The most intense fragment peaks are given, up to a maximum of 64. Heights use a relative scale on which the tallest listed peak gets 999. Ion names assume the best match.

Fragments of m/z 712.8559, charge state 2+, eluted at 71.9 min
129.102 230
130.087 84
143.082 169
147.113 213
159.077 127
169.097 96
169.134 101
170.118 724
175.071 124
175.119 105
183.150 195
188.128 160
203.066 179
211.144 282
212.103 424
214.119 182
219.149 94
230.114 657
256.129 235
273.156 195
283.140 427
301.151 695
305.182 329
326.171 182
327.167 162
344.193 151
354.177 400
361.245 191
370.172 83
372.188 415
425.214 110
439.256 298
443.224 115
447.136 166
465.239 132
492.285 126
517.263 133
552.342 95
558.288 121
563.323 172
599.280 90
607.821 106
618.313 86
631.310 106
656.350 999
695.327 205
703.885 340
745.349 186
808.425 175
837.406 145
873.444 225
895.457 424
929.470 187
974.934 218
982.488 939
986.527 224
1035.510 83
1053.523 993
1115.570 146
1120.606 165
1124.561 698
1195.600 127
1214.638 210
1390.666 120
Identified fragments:
y11	1053.523
y10	982.488
y12	1124.561
b4	301.151
b3	230.114
b4-H2O	283.140
b3-H2O	212.103
y9	895.457
b5	372.188
b5-H2O	354.177
y1-H2O	129.102
y1	147.113
a4	273.156
y3	361.245
AAA internal	214.119
y8	808.425
y5	563.323
AA internal	143.082
a5	344.193
b2	159.077
y13	1195.600
y4	492.285
SS internal	175.071
b6	443.224
b6-H2O	425.214
b8-H2O	599.280
y1-NH3	130.087
y11-H2O	1035.510
Sequence: ASAAAASSSSAAMTLK
Reliability: firm, 99%
Chemical formula: C57H101N17O23S | Monoisotopic mass: 1423.6977 Da | Precursor error: -0.3 ppm | Matched intensity: 54% | Backbone bonds with an ion: 11 of 15 | Observed mass: 1423.697 Da | Order not fixed by the main ion series: A1-S2, S9-A11, T14-L15
Likely co-fragmented peptide: LPVELKNNPDGTK [z=2] - b2 211.144, y3 305.182, b4 439.256, y5 517.263, b5 552.342, y6 631.310, y7 745.349, y8 873.444, y9 986.527, y10 1115.570, b10 1120.606, y11 1214.638

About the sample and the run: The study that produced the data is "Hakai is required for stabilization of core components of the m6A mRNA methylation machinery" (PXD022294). This one is from Drosophila melanogaster. Recorded for this sample: strain: S2R+; material: cells; genotype: control knockdown (lacZ dsRNA). Proteins were proteolysed with trypsin. Acquisition: HCD on Q Exactive Plus.